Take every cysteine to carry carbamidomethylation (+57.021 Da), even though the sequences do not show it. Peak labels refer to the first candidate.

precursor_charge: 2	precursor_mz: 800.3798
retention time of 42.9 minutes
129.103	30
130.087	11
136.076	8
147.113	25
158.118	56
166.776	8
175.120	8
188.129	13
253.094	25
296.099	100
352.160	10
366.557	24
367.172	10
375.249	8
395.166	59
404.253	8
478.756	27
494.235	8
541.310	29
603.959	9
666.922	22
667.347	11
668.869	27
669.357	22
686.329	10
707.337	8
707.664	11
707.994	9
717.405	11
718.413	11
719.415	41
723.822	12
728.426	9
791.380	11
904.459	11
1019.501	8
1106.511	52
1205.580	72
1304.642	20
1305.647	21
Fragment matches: y1 +K at 147.113; y4 +GSL at 404.253; y5 +H at 541.310; y8 +FSE at 904.459; y10 +SD at 1106.511; y11 +V at 1205.580; y12 +V at 1304.642; b2 +(carb)-DH at 296.099; b3 +V at 395.166; b4 +V at 494.235; y1-H2O at 129.103; y1-NH3 at 130.087; a3 at 367.172; p-H2O++ at 791.380; y12 iso1 at 1305.647
Interpretation: (carb)-DHVVSDFSEHGSLK
Assignment confidence: 0.99
Modified residues: carbamylation on the N-terminus | Elemental formula: C68H102N20O25 | Precursor error: +7.8 ppm | Explained intensity: 53% | Cleavages seen: 7 of 13 | Organism: Homo sapiens | Precursor neutral mass: 1598.745 Da

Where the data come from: Taxonomy: Homo sapiens. Experimental condition: run type: fraction series; strain: HEK293; material: cells; dose: 25 µg peptide; fraction: 02. Enzymatic digestion was performed using trypsin. The data were collected using HCD fragmentation.